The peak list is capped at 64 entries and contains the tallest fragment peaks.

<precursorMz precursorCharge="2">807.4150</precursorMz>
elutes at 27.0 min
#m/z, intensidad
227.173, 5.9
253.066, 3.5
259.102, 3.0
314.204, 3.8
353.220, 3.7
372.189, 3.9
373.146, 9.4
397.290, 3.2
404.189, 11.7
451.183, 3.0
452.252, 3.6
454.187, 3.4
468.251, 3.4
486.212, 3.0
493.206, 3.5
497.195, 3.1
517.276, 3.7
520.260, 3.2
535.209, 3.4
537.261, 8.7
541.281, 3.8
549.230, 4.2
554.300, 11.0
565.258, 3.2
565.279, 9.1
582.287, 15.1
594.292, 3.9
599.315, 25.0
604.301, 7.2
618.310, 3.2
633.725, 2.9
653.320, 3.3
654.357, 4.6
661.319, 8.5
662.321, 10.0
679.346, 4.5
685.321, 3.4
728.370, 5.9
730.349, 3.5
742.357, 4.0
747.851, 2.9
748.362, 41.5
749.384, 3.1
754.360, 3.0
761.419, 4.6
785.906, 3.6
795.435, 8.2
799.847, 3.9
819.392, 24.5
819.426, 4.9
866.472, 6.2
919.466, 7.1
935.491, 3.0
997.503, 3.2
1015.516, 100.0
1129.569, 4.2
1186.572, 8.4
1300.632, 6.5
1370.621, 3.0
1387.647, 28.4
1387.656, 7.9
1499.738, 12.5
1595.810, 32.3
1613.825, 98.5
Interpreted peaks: 404.189: y4, 517.276: y5, 604.301: y6, 661.319: y7, 748.362: y8, 819.392: y9, 1015.516: y11, 1129.569: y12, 565.279: y12²⁺, 1186.572: y13, 1300.632: y14, 1387.656: y15, 227.173: b2, 314.204: b3, 599.315: b6, 795.435: b8, 866.472: b9, 730.349: y8-H2O, 997.503: y11-H2O, 1370.621: y15-NH3, 685.321: y15-H2O²⁺, 742.357: y16-NH3²⁺, 468.251: b5-NH3, 582.287: b6-NH3, 679.346: b7-NH3, 935.491: b10-H2O, 1613.825: prec, 259.102: internal SNG, 372.189: internal LSNG, 373.146: internal SNGN
ID: LLSNGNPVASGSLDGGR
ID confidence: 99%
PTMs: none
Precursor error: -0.9 ppm
Intensity explained: 68%
Cleavages seen: 11 of 16
Residues whose order the peaks leave open: P7-V8, D14-R17

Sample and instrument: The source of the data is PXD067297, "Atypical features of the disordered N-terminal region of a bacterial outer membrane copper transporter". Source organism: Caulobacter vibrioides NA1000. enzyme=trypsin. Data were collected on timsTOF Pro.